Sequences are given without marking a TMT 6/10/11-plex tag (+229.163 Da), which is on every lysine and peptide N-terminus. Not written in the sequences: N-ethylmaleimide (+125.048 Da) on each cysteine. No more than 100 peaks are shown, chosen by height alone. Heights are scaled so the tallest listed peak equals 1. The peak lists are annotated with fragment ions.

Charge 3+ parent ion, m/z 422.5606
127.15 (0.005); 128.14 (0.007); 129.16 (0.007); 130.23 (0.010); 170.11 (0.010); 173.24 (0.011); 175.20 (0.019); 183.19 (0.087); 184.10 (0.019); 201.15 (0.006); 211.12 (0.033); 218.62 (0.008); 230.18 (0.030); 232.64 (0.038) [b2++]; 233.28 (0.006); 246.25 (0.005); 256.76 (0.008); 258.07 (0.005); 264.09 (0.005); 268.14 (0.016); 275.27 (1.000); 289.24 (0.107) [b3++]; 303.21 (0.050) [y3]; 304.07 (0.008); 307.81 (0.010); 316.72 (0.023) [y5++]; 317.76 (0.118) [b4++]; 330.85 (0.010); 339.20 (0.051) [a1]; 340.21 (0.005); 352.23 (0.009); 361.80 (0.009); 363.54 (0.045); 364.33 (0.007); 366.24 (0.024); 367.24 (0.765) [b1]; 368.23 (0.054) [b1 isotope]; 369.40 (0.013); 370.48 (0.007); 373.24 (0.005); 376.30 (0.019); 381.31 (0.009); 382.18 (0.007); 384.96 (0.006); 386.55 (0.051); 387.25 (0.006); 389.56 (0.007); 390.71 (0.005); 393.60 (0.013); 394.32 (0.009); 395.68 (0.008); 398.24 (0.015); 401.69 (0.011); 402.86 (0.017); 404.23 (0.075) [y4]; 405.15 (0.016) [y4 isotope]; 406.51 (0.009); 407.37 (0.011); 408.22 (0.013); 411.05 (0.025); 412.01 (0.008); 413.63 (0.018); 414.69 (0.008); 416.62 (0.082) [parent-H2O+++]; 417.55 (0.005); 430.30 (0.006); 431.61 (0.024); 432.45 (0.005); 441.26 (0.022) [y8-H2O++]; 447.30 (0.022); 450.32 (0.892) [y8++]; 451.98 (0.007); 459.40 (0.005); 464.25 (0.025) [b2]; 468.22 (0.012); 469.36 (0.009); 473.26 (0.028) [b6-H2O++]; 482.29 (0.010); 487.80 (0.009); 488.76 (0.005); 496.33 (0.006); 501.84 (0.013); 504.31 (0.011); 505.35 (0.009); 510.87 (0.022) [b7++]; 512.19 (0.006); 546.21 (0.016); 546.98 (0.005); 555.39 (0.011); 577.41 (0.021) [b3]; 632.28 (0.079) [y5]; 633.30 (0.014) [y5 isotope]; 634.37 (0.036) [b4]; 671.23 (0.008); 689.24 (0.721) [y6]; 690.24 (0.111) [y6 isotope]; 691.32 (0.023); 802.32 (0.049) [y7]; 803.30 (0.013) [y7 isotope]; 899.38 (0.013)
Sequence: HPLGCTGAR - 99%
Modifications: only the fixed ones
Chemical formula: C51[13C]4H89N16[15N]O15S
Precursor mass error: +4.0 ppm
Share of listed intensity explained: 63%
Backbone bonds with an ion: 7 of 8
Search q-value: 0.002
Precursor neutral mass: 1264.660 Da

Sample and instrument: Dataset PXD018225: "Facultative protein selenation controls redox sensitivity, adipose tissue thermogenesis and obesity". Sample source (organism): Mus musculus. Digest: trypsin. Mass spectrometer LTQ Orbitrap Velos, fragmentation CID. MS2 resolution: low (0.5 m/z tolerance).